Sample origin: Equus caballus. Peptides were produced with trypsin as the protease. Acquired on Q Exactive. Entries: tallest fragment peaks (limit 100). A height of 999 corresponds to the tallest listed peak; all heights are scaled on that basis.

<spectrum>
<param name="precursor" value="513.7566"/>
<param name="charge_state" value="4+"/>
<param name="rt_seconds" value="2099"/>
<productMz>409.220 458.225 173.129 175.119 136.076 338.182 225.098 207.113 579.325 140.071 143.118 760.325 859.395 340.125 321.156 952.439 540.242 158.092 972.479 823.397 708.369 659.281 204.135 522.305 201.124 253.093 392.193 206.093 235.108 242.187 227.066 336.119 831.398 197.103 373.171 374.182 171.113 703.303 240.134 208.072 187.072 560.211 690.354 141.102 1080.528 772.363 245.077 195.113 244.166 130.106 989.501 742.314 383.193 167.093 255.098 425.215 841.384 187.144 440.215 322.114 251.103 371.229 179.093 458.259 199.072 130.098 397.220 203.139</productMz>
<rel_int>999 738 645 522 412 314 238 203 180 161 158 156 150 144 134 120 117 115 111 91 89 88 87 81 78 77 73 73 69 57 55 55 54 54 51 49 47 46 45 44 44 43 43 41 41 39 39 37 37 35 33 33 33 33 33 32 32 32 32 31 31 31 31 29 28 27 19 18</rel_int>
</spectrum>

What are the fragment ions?
175.119 -> y1 +R, 338.182 -> y2 +Y, 409.220 -> y3 +A, 522.305 -> y4 +I, 579.325 -> y5 +G, 708.369 -> y6 +E, 823.397 -> y7 +D, 952.439 -> y8 +E, 1080.528 -> y9 +K, 201.124 -> b2 +SL, 425.215 -> b4 +SH, 540.242 -> b5 +D, 703.303 -> b6 +Y, 760.325 -> b7 +G, 859.395 -> b8 +V, 972.479 -> b9 +L, 158.092 -> y1-17, 321.156 -> y2-17, 392.193 -> y3-17, 690.354 -> y6-18, 742.314 -> b7-18, 841.384 -> b8-18, 173.129 -> a2, 397.220 -> a4, 831.398 -> a8, 143.118 -> int GI-28, 171.113 -> int GI, 187.072 -> int EG, 197.103 -> int SH-28, 207.113 -> int AY-28, 225.098 -> int SH, 227.066 -> int ED-18, 235.108 -> int AY, 242.187 -> int LK, 245.077 -> int ED, 253.093 -> int HD, 322.114 -> int SHD-18, 336.119 -> int DYG, 340.125 -> int SHD, 371.229 -> int LKE, 373.171 -> int KED, 136.076 -> Imm-Y

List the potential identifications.
1) SLSHDYGVLKEDEGIAYR | confident, 99%

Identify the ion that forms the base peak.
Peak at m/z 409.220, assigned y3: the last 3 residues (AYR), charge 1+.